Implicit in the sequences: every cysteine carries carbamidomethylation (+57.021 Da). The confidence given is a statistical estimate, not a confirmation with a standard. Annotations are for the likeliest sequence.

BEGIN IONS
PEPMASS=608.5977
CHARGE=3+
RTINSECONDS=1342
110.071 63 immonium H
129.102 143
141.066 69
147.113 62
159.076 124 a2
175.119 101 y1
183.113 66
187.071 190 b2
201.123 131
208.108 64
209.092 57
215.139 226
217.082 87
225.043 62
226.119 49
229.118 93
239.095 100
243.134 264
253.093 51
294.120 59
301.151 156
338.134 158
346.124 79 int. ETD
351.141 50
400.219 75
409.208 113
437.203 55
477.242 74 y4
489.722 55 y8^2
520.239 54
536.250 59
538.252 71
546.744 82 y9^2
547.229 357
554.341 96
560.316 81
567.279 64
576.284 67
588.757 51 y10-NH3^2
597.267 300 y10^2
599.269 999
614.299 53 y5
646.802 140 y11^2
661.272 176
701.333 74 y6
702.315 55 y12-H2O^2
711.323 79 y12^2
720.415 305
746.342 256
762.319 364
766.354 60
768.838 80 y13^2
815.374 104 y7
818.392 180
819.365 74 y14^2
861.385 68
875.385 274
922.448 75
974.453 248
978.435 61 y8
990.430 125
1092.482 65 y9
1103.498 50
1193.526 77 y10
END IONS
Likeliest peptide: GETDEVTNYNSHSSQR, probability 0.99
Modified residues: none
Calculated monoisotopic mass: 1822.7718 Da
Intensity explained: 24%
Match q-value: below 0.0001
Precursor neutral mass: 1822.771 Da
Likely interfering peptide: LEVEGQEQER/2 at m/z 608.80, with b2 243.134, y6 746.342, y7 875.385, y8 974.453, y9 1103.498

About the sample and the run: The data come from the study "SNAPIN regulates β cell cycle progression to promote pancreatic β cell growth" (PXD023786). The sample is from Mus musculus. Sample conditions: strain: Min6; material: pancreatic beta cell line cells; treatment: anti-Flag pull-down; extract: Flag immunoprecipitation eluate. Digestion enzyme: trypsin. Tandem mass spectra were obtained on Orbitrap Fusion Lumos by means of HCD fragmentation.